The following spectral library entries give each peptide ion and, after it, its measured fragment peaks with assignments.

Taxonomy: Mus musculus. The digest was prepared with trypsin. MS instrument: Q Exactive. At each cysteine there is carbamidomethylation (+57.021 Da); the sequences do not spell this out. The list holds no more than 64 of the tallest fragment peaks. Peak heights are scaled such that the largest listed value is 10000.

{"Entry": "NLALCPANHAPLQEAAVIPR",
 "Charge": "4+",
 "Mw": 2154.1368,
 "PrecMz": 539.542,
 "masses": [102.055, 120.081, 129.103, 133.043, 136.076, 143.118, 147.113, 157.134, 159.092, 175.119, 183.113, 185.129, 185.165, 191.118, 200.140, 201.123, 213.160, 222.124, 223.109, 228.135, 229.118, 272.173, 299.171, 385.258, 393.188, 417.142, 438.215, 442.277, 466.206, 483.233, 484.325, 495.232, 512.261, 522.241, 523.226, 530.290, 531.761, 534.603, 555.361, 587.803, 588.308, 626.399, 632.379, 642.364, 643.369, 645.316, 653.335, 688.417, 702.831, 719.329, 742.878, 752.367, 755.447, 792.937, 793.429, 806.432, 832.414, 861.442, 892.462, 893.464, 917.486, 961.456, 964.501, 988.519],
 "heights": [1875, 6546, 1974, 1389, 2660, 1500, 1793, 3329, 4252, 1869, 1721, 2840, 8427, 1643, 5328, 2197, 2791, 1944, 1350, 3658, 2494, 2228, 3116, 3019, 1789, 1385, 2354, 1872, 2198, 1467, 4216, 1394, 4338, 4891, 3900, 1684, 1365, 2008, 7244, 1919, 2080, 4237, 1478, 1910, 2213, 2101, 1818, 1983, 10000, 3448, 1535, 4876, 2281, 1352, 2296, 1454, 4290, 1762, 3134, 6747, 3043, 2394, 2089, 3232],
 "ion": ["immonium E", "", "", "immonium C(cam)", "", "", "", "", "", "y1", "", "", "", "", "a2", "", "", "", "", "b2", "", "y2", "b3", "y3", "", "", "", "", "", "", "y4", "", "", "", "", "", "b10^2", "", "y5", "", "", "y6", "", "y12-H2O^2", "", "", "", "", "", "", "", "", "y7", "", "", "", "", "", "", "", "", "", "", ""]}
Estimated confidence: high

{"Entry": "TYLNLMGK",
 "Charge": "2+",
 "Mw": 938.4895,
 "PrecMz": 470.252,
 "masses": [101.071, 120.081, 129.103, 136.076, 147.113, 186.124, 192.102, 193.097, 200.140, 204.135, 219.113, 228.135, 237.124, 247.109, 249.160, 265.119, 277.155, 335.175, 341.219, 359.175, 391.198, 396.265, 416.197, 448.260, 472.260, 545.276, 562.303, 573.269, 657.379, 658.363, 675.387, 838.451],
 "heights": [359, 115, 301, 1119, 212, 215, 366, 385, 201, 1173, 173, 1174, 10000, 115, 352, 1555, 118, 1536, 1328, 213, 207, 103, 108, 893, 148, 235, 1760, 123, 106, 182, 5640, 774],
 "ion": ["", "", "y1-H2O", "immonium Y", "y1", "y2-H2O", "", "", "internal-LN-CO", "y2", "", "internal-LN", "a2", "b2-H2O", "internal-YL-CO", "b2", "internal-YL", "y3", "internal-LNL", "internal-NLM", "internal-YLN", "", "internal-NLMG", "y4", "internal-LNLM", "y5-NH3", "y5", "", "", "y6-NH3", "y6", "y7"]}
Estimated confidence: high